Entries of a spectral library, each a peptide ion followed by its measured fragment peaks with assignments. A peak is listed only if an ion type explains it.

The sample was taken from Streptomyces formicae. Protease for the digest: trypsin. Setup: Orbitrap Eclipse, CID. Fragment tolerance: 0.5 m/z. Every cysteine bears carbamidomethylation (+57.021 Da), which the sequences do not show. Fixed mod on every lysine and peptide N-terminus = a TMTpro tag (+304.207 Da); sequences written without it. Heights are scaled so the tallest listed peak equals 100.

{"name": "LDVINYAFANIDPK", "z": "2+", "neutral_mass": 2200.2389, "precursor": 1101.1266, "masses": [451.33,533.37,548.40,632.44,663.40,745.47,776.47,859.47,860.45,890.55,961.57,962.53,994.53,1022.62,1023.44,1065.52,1108.52,1179.63,1180.60,1240.66,1241.72,1311.71,1312.69,1342.75,1343.75,1425.73,1426.67,1456.76,1457.69,1538.78,1539.82,1569.74,1570.76,1635.81,1636.81,1637.72,1653.85,1654.83,1668.91,1669.89,1783.92,1784.83], "heights": [5.3,11.4,89.0,8.5,10.5,12.2,4.2,9.4,1.2,9.5,9.3,2.5,2.2,21.5,4.2,3.7,2.4,10.2,2.5,16.7,3.9,16.3,4.2,5.7,2.2,9.6,3.5,9.7,3.6,20.8,8.6,4.1,2.6,2.2,10.2,3.8,100.0,35.5,5.5,2.1,3.6,1.4], "assignment": ["y1","b2","y2","b3","y3","b4","y4","b5","b5 iso1","y5","y6","y6 iso1","a6","b6","b6 iso1","a7","y7","y8","y8 iso1","b8","b8 iso1","b9","b9 iso1","y9","y9 iso1","b10","b10 iso1","y10","y10 iso1","b11","b11 iso1","y11","y11 iso1","b12-H2O","b12-NH3","b12-NH3 iso1","b12","b12 iso1","y12","y12 iso1","y13","y13 iso1"]}
Confidence: near certain, 99%

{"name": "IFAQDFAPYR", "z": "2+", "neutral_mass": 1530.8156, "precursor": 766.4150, "masses": [390.33,418.27,435.25,506.34,565.37,566.34,635.38,653.35,654.28,757.37,878.46,879.55,880.50,896.45,967.50,1026.56,1097.60,1098.71,1114.58,1115.55,1357.70], "heights": [10.4,29.8,7.3,4.2,9.4,3.0,3.3,100.0,16.2,10.5,2.6,94.1,10.2,6.9,11.0,10.7,34.3,2.7,57.2,8.6,6.3], "assignment": ["a1","b1","y3","y4","b2","b2 iso1","y5-H2O","y5","y5 iso1","precursor-H2O^2","y7-H2O","b5","b5 iso1","y7","y8","b6","b7","b7 iso1","y9","y9 iso1","b9"]}
Confidence: near certain, 99%

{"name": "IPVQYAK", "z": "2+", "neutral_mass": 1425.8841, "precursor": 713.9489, "masses": [390.34,418.25,419.17,451.26,522.31,614.44,685.39,704.85,742.50,813.47,905.49,976.56,977.58,1009.61,1010.61], "heights": [17.2,54.5,4.3,8.8,5.6,5.2,8.1,2.7,3.5,5.6,2.8,3.7,1.7,100.0,19.2], "assignment": ["a1","b1","b1 iso1","y1","y2","b3","y3","precursor-H2O^2","b4","y4","b5","b6","b6 iso1","y6","y6 iso1"]}
Confidence: near certain, 99%

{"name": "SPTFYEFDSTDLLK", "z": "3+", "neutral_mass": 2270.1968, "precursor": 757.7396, "masses": [392.17,393.22,451.32,452.28,564.43,565.43,588.71,646.33,677.45,678.45,689.72,731.29,737.38,738.37,740.26,788.82,792.50,798.27,854.86,900.39,901.38,911.44,1029.47,1030.55,1176.52,1291.58,1292.54], "heights": [7.8,1.2,100.0,20.9,47.2,15.9,2.8,3.9,8.1,2.1,5.2,7.0,7.3,3.5,6.8,4.1,5.7,22.1,75.9,5.6,3.5,97.3,5.2,3.0,3.4,4.0,3.6], "assignment": ["b1","b1 iso1","y1","y1 iso1","y2","y2 iso1","b7^2","b8^2","y3","y3 iso1","b9^2","b10-H2O^2","b4","b4 iso1","b10^2","b11-H2O^2","y4","b11^2","b12^2","b5","b5 iso1","b13^2","b6","b6 iso1","b7","b8","b8 iso1"]}
Confidence: near certain, 99%

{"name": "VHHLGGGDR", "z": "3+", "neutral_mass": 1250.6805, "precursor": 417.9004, "masses": [175.06,339.72,356.21,396.29,411.96,461.21,462.16,541.38,542.25,574.34,575.33], "heights": [17.1,100.0,83.6,89.6,61.1,98.9,11.9,79.8,11.1,51.9,13.3], "assignment": ["y1","b3^2","y7^2","b4^2","precursor-H2O^3","y5","y5 iso1","b2","b2 iso1","y6","y6 iso1"]}
Confidence: near certain, 98%